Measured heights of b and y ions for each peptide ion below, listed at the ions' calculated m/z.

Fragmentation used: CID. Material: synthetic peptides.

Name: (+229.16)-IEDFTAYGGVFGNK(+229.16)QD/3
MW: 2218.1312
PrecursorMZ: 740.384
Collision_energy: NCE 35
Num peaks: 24
262.103 4 y2
343.254 2 b1
395.716 4 y5++
469.251 12 y6++
518.785 4 y7++
547.296 7 y8++
575.806 5 y9++
587.324 11 b3
619.361 16 y3
657.338 11 y10++
692.857 5 y11++
733.404 7 y4
790.426 52 y5
816.915 5 y13++
835.440 5 b5
906.477 23 b6
937.494 34 y6
979.525 100 b14++
1036.562 2 y7
1069.540 11 b7
1126.562 5 b8
1150.605 4 y9
1183.583 14 b9
1282.652 12 b10

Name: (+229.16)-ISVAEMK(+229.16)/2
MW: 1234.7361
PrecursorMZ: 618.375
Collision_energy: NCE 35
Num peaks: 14
343.254 50 b1
376.276 67 y1
403.736 8 y5++
430.286 50 b2
447.252 8 y6++
507.316 58 y2
529.355 46 b3
600.392 92 b4
636.359 21 y3
707.396 62 y4
729.434 62 b5
806.464 42 y5
860.475 17 b6
893.496 100 y6

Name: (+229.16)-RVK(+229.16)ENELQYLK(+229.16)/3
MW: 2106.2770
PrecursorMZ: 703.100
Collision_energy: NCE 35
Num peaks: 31
376.276 64 y1
386.271 8 b1
421.802 8 b3++
447.287 3 y5++
485.340 6 b2
486.324 43 b4++
489.360 49 y2
511.808 1 y6++
543.345 31 b5++
568.829 3 y7++
607.867 65 b6++
633.351 4 y8++
652.423 68 y3
664.409 53 b7++
728.438 100 b8++
780.482 33 y4
809.969 38 b9++
811.980 8 y9++
842.598 3 b3
861.514 21 y10++
866.512 40 b10++
893.566 33 y5
971.640 4 b4
1022.608 6 y6
1085.683 1 b5
1136.651 14 y7
1214.726 6 b6
1265.694 1 y8
1327.810 7 b7
1455.868 3 b8
1618.932 1 b9

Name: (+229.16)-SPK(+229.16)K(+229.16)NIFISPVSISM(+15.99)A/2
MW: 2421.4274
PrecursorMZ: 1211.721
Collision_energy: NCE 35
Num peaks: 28
524.238 2 y5
720.360 9 y7
771.513 8 b3
807.392 18 y8
808.529 59 b8++
826.468 2 y13++
852.045 33 b9++
900.571 10 b10++
920.476 6 y9
950.105 100 b11++
993.621 79 b12++
1005.097 4 y14++
1050.163 63 b13++
1053.624 26 y15++
1067.544 8 y10
1093.679 71 b14++
1128.771 10 b4
1167.197 66 b15++
1180.628 57 y11
1242.814 9 b5
1294.671 1 y12
1355.898 20 b6
1502.966 22 b7
1616.050 51 b8
1651.929 4 y13
1703.082 26 b9
1899.203 3 b11
1986.235 1 b12

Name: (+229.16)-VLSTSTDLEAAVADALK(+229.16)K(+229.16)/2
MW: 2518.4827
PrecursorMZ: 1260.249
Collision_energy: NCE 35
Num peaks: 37
376.276 3 y1
442.323 11 b2
529.355 7 b3
630.402 7 b4
672.934 2 y9++
717.434 9 b5
733.534 17 y2
793.998 10 y11++
818.482 6 b6
846.618 10 y3
851.511 17 y12++
902.035 5 y13++
917.655 100 y4
933.509 60 b7
996.075 4 y15++
1032.682 23 y5
1039.591 3 y16++
1046.593 23 b8
1072.614 21 b17++
1096.133 10 y17++
1103.719 42 y6
1175.636 48 b9
1202.787 37 y7
1273.824 18 y8
1317.710 34 b11
1344.861 38 y9
1416.778 18 b12
1473.904 11 y10
1487.815 5 b13
1586.988 39 y11
1602.842 37 b14
1673.880 3 b15
1702.015 7 y12
1786.964 2 b16
1803.063 6 y13
1890.095 7 y14
1991.142 5 y15

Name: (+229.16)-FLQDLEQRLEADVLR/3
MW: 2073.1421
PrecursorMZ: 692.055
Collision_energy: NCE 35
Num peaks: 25
377.239 4 b1
387.271 33 y3
486.285 3 y8++
490.323 4 b2
502.298 4 y4
550.315 49 y9++
573.336 10 y5
614.836 3 y10++
618.381 8 b3
630.351 8 b8++
671.378 100 y11++
702.378 3 y6
728.891 3 y12++
733.408 50 b4
751.414 14 b10++
786.933 4 b11++
792.921 4 y13++
815.462 7 y7
844.446 49 b12++
846.492 7 b5
849.463 6 y14++
893.980 20 b13++
950.523 19 b14++
975.535 18 b6
1103.593 1 b7

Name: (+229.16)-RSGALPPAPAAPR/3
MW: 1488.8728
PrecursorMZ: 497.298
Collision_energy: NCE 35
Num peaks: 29
175.119 4 y1
237.155 1 b2++
256.153 28 y5++
265.666 3 b3++
272.172 3 y2
291.672 2 y6++
301.185 15 b4++
340.198 10 y7++
343.209 22 y3
357.727 22 b5++
388.724 46 y8++
406.253 100 b6++
414.246 8 y4
445.266 1 y9++
454.779 34 b7++
473.303 3 b2
490.298 49 b8++
511.299 45 y5
530.325 1 b3
538.824 2 b9++
574.343 18 b10++
582.336 13 y6
601.362 10 b4
609.861 32 b11++
658.388 6 b12++
679.389 51 y7
714.446 45 b5
776.441 17 y8
979.589 3 b8

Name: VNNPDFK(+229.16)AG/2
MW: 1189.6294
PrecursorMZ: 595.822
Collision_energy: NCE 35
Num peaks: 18
214.119 14 b2
326.205 2 y4++
328.162 13 b3
383.718 2 y5++
425.214 4 b4
432.245 23 y6++
489.266 62 y7++
504.334 22 y3
522.787 65 b7++
540.241 12 b5
546.288 15 y8++
558.306 100 b8++
651.403 18 y4
687.310 8 b6
766.430 7 y5
863.482 79 y6
977.525 13 y7
1044.568 1 b7

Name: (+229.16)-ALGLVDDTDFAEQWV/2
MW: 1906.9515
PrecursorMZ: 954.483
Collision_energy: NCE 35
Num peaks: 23
301.207 18 b1
304.166 12 y2
414.291 12 b2
432.224 18 y3
471.313 12 b3
561.267 18 y4
584.397 24 b4
632.304 24 y5
683.465 100 b5
779.372 29 y6
798.492 24 b6
894.399 53 y7
913.519 76 b7
995.447 6 y8
1014.567 35 b8
1129.594 59 b9
1225.501 18 y10
1276.662 82 b10
1347.699 76 b11
1476.742 47 b12
1494.675 12 y13
1604.801 76 b13
1607.759 12 y14

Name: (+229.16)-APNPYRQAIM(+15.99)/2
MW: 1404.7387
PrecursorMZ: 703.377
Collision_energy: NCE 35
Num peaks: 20
279.137 2 y2
301.207 39 b1
447.729 2 y7++
464.764 7 b6++
478.233 1 y4
512.303 12 b3
528.793 7 b7++
553.277 5 y9++
564.312 27 b8++
620.854 100 b9++
634.334 2 y5
772.419 6 b5
797.397 1 y6
894.450 14 y7
928.520 3 b6
1008.493 3 y8
1056.579 2 b7
1105.546 83 y9
1127.616 4 b8
1240.700 12 b9

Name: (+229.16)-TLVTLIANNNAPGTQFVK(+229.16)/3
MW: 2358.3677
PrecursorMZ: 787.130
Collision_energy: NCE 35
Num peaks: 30
375.739 3 y4++
376.276 38 y1
444.302 3 b2
475.344 17 y2
503.300 100 y7++
538.819 31 y8++
543.370 7 b3
595.840 7 y9++
622.413 24 y3
644.418 3 b4
652.862 17 y10++
709.883 10 y11++
745.402 14 y12++
750.471 38 y4
757.502 31 b5
801.944 7 y13++
851.519 10 y5
858.486 3 y14++
870.586 31 b6
908.540 3 y6
941.623 10 b7
958.544 3 y16++
1005.593 79 y7
1015.086 7 y17++
1055.666 7 b8
1076.630 10 y8
1169.709 3 b9
1283.752 7 b10
1354.789 38 b11
1418.759 7 y11